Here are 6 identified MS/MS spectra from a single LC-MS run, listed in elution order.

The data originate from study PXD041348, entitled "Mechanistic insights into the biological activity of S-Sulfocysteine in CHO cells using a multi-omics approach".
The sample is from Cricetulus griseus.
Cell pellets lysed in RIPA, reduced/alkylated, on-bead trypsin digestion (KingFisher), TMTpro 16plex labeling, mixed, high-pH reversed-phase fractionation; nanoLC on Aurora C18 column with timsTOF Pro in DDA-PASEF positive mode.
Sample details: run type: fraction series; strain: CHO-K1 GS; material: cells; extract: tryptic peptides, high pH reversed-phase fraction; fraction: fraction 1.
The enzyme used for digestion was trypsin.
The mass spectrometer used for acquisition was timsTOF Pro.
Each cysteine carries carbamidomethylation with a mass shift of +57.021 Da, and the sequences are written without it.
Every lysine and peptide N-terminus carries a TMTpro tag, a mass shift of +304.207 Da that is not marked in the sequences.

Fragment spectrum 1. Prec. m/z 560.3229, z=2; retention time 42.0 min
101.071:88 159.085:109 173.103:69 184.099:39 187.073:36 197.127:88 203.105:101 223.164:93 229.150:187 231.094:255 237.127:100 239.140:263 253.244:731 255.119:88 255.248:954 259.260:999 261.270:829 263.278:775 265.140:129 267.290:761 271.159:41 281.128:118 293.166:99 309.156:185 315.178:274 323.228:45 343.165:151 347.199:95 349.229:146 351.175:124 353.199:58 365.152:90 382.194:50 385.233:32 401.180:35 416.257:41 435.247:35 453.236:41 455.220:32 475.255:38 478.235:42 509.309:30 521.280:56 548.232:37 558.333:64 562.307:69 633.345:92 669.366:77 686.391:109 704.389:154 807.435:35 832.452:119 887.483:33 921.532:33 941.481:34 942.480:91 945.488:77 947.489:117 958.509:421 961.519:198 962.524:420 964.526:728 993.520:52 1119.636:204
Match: EQAAQLR (0.85); alternatively EQAAQIR (0.05)
Formula: C41[13C]7H83N13[15N]2O15 | Precursor mass error: -5.0 ppm | Bonds covered: 5 of 6 | Stretches of unproven order: L6-R7
Annotated peaks, taking the likeliest candidate: immonium Q = 101.071, y5-NH3++ = 271.159, y3 = 416.257, y5 = 558.333, b2 = 562.307, b3 = 633.345, y6-NH3 = 669.366, y6 = 686.391, b4 = 704.389, b5 = 832.452, parent = 1119.636

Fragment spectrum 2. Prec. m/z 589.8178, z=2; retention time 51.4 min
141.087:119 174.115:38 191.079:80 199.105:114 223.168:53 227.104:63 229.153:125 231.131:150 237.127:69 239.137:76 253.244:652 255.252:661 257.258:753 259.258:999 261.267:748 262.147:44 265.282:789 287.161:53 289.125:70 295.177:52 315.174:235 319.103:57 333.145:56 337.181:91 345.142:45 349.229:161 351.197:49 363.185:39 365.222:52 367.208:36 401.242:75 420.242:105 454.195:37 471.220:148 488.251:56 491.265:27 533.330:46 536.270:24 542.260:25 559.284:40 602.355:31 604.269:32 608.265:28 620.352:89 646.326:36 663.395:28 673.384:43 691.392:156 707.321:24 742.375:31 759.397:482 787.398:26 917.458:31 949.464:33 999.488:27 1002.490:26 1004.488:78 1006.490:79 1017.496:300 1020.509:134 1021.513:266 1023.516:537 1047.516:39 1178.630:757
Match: DISAPESR (0.90)
Formula: C43[13C]7H84N12[15N]2O18 | Precursor mass error: -4.5 ppm | Bonds covered: 5 of 7 | Stretches of unproven order: P5-E6, S7-R8
Annotated peaks: y2 = 262.147, b1 = 420.242, y4-NH3 = 471.220, y4 = 488.251, b2 = 533.330, y5-NH3 = 542.260, y5 = 559.284, b3-H2O = 602.355, b3 = 620.352, y6 = 646.326, b4-H2O = 673.384, b4 = 691.392, y7-NH3 = 742.375, y7 = 759.397, parent = 1178.630

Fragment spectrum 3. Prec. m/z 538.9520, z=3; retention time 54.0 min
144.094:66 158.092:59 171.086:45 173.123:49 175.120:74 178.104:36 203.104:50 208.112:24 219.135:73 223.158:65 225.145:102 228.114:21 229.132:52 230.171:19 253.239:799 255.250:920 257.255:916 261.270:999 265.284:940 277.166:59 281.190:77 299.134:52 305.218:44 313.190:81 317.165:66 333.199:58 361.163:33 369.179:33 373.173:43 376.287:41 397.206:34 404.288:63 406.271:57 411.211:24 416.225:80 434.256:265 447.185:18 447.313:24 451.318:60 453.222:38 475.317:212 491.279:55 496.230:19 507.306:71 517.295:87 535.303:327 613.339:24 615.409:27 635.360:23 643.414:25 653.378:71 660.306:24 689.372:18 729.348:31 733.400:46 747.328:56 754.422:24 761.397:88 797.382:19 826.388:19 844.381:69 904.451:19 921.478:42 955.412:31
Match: VAPAQPSEDGPSR (0.90)
Formula: C62[13C]7H112N18[15N]2O24 | Precursor mass error: +0.5 ppm | Bonds covered: 8 of 12 | From protein: Eukaryotic translation initiation factor 4B (Eif4b, G3IH96) | Residues: 517-529 | Species: Cricetulus griseus | Stretches of unproven order: P3-A4, E8-D9, G10-S12
Annotated peaks: y1-NH3 = 158.092, y1 = 175.120, whole tag = 305.218, a1 = 376.287, b1 = 404.288, y4 = 416.225, b2 = 475.317, b4 = 643.414, y6 = 660.306, y7 = 747.328, y8 = 844.381, y9-NH3 = 955.412

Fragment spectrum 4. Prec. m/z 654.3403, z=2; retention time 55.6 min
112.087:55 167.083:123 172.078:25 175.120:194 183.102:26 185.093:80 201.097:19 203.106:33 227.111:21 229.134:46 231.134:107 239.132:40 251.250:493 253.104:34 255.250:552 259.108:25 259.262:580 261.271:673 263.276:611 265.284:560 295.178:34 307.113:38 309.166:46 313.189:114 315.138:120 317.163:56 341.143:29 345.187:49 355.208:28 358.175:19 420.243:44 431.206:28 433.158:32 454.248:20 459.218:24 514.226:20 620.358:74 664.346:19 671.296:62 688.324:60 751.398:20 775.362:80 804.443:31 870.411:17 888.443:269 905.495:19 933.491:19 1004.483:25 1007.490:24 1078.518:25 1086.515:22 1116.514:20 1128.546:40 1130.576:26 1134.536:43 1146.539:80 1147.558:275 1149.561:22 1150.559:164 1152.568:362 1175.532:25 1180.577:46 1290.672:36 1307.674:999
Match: DLSPSEAER (0.90)
Formula: C48[13C]7H91N13[15N]2O21 | Precursor mass error: -2.2 ppm | Bonds covered: 6 of 8 | From protein: Adenosylhomocysteinase (Ahcyl2, A0A9J7F3V4) | Residues: 21-29 | Species: Cricetulus griseus | Stretches of unproven order: P4-S5, A7-E8
Annotated peaks: immonium R-NH3 = 112.087, y1 = 175.120, y3-NH3 = 358.175, b1 = 420.243, b3 = 620.358, y6-NH3 = 671.296, y6 = 688.324, y7 = 775.362, b5 = 804.443, y8 = 888.443, a6 = 905.495, b6 = 933.491, parent = 1307.674

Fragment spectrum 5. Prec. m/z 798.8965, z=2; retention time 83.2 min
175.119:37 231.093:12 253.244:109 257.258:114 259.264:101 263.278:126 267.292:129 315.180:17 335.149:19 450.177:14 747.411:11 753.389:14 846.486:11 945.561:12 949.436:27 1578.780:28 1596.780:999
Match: VEDVVVSDDCR (0.90)
Formula: C59[13C]7H110N16[15N]2O25S | Precursor mass error: -0.1 ppm | Bonds covered: 7 of 10 | From protein: Glucosamine 6-phosphate N-acetyltransferase (Gnpnat1, G3I6H6) | Residues: 119-129 | Species: Cricetulus griseus | Stretches of unproven order: V1-D3, S7-D8
Annotated peaks: y1 = 175.119, y2 = 335.149, y3 = 450.177, b4 = 747.411, b5 = 846.486, b6 = 945.561, y8 = 949.436, parent = 1596.780

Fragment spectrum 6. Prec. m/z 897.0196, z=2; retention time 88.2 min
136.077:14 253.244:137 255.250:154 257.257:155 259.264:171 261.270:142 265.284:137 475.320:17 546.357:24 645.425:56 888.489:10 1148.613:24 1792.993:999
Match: AVAVPAAAEEEK (0.90)
Formula: C67[13C]14H135N15[15N]4O25 | Precursor mass error: +1.1 ppm | Bonds covered: 3 of 11 | From protein: Large neutral amino acids transporter small subunit 1 isoform X1 (Slc7a5, A0A8C2MQ76) | Residues: 10-21 | Species: Cricetulus griseus | Stretches of unproven order: A1-V2, P5-K12
Annotated peaks: b2 = 475.320, b3 = 546.357, b4 = 645.425, parent-NH3++ = 888.489, y8 = 1148.613